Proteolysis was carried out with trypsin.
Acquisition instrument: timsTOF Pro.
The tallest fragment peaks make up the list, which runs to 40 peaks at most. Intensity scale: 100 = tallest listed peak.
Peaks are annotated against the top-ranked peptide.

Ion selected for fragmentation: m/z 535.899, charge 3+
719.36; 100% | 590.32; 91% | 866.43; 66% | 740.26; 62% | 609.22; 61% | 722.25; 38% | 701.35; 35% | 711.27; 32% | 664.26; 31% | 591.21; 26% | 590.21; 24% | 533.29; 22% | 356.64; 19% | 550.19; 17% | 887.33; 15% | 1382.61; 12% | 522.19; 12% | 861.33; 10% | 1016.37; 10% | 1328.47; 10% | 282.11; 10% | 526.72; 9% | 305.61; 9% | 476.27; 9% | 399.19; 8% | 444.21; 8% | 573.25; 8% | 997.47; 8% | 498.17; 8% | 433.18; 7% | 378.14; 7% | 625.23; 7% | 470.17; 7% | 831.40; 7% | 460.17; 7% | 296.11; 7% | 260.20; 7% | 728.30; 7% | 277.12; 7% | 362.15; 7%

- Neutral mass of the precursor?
  The value is 1604.675 Da, the product of (m/z − 1.00728) and 3.

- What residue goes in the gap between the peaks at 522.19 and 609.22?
  The match is serine (S): gap 87.03, residue mass 87.03.

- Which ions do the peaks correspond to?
  260.20	y2 +LK
476.27	y4 +DT
533.29	y5 +G
590.32	y6 +G
719.36	y7 +E
866.43	y8 +F
997.47	y9 +M
522.19	b4
609.22	b5 +S
740.26	b6 +M
887.33	b7 +F
1016.37	b8 +E
701.35	y7-H2O
591.21	b5-H2O
296.11	b5-H2O++
722.25	b6-H2O
1328.47	b12-H2O
277.12	internal FE

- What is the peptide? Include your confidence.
  SHHC(cam)SMFEGGDTLK - 99%

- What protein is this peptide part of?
  Exportin-2 (XAT740_LOCUS30081, A0A815FEX5, Adineta ricciae), residues 335 to 348 (shared; other genes: 10).

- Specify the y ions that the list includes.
  y2, y4, y5, y6, y7, y8 and y9.

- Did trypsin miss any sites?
  There are none.

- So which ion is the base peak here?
  m/z 719.36 is assigned as y7, that is, the last 7 residues (EGGDTLK), charge 1+.